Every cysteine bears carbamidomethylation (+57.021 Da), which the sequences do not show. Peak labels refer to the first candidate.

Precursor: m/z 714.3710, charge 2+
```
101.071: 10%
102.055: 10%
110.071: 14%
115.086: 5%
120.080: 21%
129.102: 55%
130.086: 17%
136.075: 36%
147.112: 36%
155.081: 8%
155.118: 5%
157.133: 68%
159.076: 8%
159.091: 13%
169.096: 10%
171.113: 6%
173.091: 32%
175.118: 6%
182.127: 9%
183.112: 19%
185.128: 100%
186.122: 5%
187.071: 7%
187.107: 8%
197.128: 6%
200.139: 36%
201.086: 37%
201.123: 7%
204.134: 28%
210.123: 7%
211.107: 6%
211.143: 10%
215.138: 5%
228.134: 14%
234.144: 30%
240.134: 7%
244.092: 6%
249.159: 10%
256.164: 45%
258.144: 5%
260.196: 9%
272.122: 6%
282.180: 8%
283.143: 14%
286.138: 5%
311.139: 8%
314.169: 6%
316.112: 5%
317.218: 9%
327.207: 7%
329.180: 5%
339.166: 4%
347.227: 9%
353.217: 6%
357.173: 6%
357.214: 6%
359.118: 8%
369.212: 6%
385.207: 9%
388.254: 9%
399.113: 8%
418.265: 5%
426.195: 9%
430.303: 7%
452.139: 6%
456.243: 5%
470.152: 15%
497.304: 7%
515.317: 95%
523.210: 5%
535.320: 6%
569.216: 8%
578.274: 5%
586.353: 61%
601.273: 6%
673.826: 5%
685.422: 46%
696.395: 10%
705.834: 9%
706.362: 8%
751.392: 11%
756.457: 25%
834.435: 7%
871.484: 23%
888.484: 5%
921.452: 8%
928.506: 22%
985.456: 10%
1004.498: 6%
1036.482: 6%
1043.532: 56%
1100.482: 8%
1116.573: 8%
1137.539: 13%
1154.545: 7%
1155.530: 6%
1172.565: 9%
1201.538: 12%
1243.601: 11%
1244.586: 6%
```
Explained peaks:
147.11  y1 +K
234.14  y2 +S
347.23  y3 +I
418.27  y4 +A
515.32  y5 +P
586.35  y6 +A
685.42  y7 +V
756.46  y8 +A
871.48  y9 +D
928.51  y10 +G
1043.53  y11 +D
1172.57  y12 +E
1243.60  y13 +A
185.13  b2 +AL
256.16  b3 +A
385.21  b4 +E
129.10  y1-18
130.09  y1-17
497.30  y5-18
456.24  y10-17^2
578.27  y12-17^2
157.13  a2
357.21  a4
159.08  DA-28 internal
169.10  AP internal
171.11  AV internal
173.09  AE-28 internal
183.11  IS-18 internal
187.07  DA internal
201.09  AE internal
201.12  IS internal
240.13  APA internal
244.09  GDA internal
282.18  PAI internal
286.14  DAV internal
314.17  LAE internal
316.11  AED internal
353.22  APAI internal
357.17  DAVA internal
359.12  DGDA internal
369.21  PAIS internal
102.06  immonium E
Leading candidate: ALAEDGDAVAPAISK
P(correct): 0.99
PTMs: none | Matched intensity: 63% | Backbone bonds with an ion: 13 of 14 | Neutral mass: 1426.727 Da | Order not fixed by the main ion series: A1-L2

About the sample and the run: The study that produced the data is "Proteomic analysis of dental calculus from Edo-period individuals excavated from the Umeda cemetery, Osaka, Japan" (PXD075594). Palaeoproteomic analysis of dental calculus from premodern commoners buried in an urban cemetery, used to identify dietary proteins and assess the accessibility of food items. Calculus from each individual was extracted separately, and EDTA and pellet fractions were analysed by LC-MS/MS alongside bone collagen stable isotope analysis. Sample conditions: organism: Homo sapiens; material: dental calculus (archaeological). Protein digestion was performed with trypsin. The spectra come from Q Exactive Plus, and fragmentation was by HCD.